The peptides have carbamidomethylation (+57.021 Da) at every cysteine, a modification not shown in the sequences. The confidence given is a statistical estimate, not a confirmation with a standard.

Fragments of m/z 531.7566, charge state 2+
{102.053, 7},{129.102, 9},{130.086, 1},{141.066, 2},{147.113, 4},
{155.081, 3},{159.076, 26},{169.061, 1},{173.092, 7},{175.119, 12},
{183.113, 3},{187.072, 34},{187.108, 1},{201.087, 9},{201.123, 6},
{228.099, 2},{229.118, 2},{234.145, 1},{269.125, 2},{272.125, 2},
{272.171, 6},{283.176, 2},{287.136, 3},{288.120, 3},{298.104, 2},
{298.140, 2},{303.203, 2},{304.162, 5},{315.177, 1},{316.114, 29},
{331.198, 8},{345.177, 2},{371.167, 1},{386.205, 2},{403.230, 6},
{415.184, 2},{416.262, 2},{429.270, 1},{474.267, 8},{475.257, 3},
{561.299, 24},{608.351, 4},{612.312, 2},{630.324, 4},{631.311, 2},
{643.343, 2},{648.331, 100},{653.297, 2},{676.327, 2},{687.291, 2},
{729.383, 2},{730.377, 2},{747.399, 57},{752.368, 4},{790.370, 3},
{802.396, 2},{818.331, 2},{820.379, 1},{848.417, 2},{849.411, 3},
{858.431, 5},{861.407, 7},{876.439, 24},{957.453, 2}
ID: DAEVSSAVER
Probability: 99%
Chemical formula: C42H71N13O19; Calculated monoisotopic mass: 1061.4989 Da; Share of listed intensity explained: 79%; Bonds covered: 8 of 9; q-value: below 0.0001
Ion assignments:
a2 159.076
b2-H2O 169.061
internal-AE-CO 173.092
y1 175.119
b2 187.072
internal-VS 187.108
internal-AE 201.087
internal-EV-CO 201.123
internal-EV 229.118
y2-NH3 287.136
a3 288.120
b3-H2O 298.104
y2 304.162
b3 316.114
internal-VSSA 345.177
y3-NH3 386.205
y3 403.230
b4 415.184
y4 474.267
y5 561.299
y6-H2O 630.324
y6-NH3 631.311
y6 648.331
y7-H2O 729.383
y7-NH3 730.377
y7 747.399
y8-H2O 858.431
y8 876.439

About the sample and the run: Sample conditions: organism: Cuerna striata; material: spermatostyles (pooled from several males); extract: SDS-PAGE gel slice, in-gel tryptic digest; fraction: gel slice 2. Cleavage enzyme: trypsin. The peptides were measured on Orbitrap Fusion Lumos.